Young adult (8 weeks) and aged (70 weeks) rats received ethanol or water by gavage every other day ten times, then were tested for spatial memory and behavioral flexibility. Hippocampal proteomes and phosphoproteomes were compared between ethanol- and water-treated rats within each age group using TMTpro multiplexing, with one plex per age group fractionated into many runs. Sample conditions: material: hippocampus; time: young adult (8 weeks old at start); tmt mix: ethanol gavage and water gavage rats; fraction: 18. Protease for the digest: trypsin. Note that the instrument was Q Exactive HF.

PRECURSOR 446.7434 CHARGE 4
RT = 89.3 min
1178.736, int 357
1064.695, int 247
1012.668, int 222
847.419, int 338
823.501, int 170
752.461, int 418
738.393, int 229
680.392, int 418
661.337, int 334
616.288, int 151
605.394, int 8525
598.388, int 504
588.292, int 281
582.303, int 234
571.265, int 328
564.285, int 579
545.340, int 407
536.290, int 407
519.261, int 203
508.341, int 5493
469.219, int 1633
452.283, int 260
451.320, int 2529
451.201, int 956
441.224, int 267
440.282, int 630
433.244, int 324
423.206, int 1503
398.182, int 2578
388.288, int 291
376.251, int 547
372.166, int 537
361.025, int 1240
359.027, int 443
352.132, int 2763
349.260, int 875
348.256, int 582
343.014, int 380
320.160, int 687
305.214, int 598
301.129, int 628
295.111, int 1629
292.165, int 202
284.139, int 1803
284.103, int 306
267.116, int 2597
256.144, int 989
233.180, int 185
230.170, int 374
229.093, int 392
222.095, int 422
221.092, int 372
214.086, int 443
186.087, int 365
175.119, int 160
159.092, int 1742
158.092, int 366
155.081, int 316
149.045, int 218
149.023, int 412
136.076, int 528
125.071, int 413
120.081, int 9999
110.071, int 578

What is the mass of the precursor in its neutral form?
Neutral mass: 1782.944 Da; formula: (m/z − 1.00728) × 4.

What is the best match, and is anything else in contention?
{"MYGVLPWNAFPGK(tmtpro)": "99%"}

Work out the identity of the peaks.
120.081 Imm-F; 136.076 Imm-Y; 155.081 int. PG; 158.092 int. NA-CO; 159.092 Imm-W; 186.087 int. NA; 221.092 int. YG; 256.144 int. PW-CO; 267.116 a2; 284.139 int. PW; 295.111 b2; 301.129 int. WN; 305.214 tag ion; 320.160 int. YGV; 352.132 b3; 372.166 int. WNA; 398.182 int. PWN; 423.206 a4; 433.244 int. YGVL; 451.201 b4; 451.320 y1; 469.219 int. PWNA; 508.341 y2; 536.290 a5; 564.285 b5; 605.394 y3; 616.288 int. PWNAF; 661.337 b6; 752.461 y4; 823.501 y5; 847.419 b7

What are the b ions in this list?
b2, b3, b4, b5, b6 and b7.

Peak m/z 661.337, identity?
m/z 661.337 is identified as b6, representing the first 6 residues (MYGVLP), charge 1+.

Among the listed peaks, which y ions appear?
y1, y2, y3, y4 and y5.